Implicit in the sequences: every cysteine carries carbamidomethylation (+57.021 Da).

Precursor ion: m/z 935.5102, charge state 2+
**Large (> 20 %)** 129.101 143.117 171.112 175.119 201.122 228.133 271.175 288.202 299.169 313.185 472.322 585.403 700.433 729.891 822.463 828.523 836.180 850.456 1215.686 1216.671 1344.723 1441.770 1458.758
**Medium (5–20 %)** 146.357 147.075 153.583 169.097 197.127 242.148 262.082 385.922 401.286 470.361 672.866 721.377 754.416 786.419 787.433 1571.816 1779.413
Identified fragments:
a2	143.117
b2	171.112
y1	175.119
b3	228.133
int(GAL)	242.148
y2-NH3	271.175
y2	288.202
b4	299.169
y3	401.286
y4	472.322
y5	585.403
y11^2	672.866
y6	700.433
y12-NH3^2	721.377
y12^2	729.891
y13^2	786.419
y7	828.523
y15^2	850.456
y10	1215.686
y11	1344.723
y12	1458.758
Peptide call: AVGALNECNIKDIALIR
Confidence: 99%
Theoretical neutral mass: 1869.0142 Da
Share of listed intensity explained: 71%
Bonds covered: 13 of 16
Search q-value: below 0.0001
Protein: Phosphoenolpyruvate mutase (pepM, A0A0K2G853)
Order taken from the database: A1-V2, C8-I10

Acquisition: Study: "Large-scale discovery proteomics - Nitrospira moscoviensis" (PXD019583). Organism: Nitrospira moscoviensis. Conditions of this sample: run type: fraction series; strain: M-1; genome: NZ_CP011801.1; material: cells; medium: NOB mineral salts medium with nitrite; setting: membrane bioreactor, steady state; extract: soluble protein fraction, high pH reversed-phase fractionated; fraction: high pH fraction 6. Digested with trypsin. For these measurements the instrument was Q Exactive.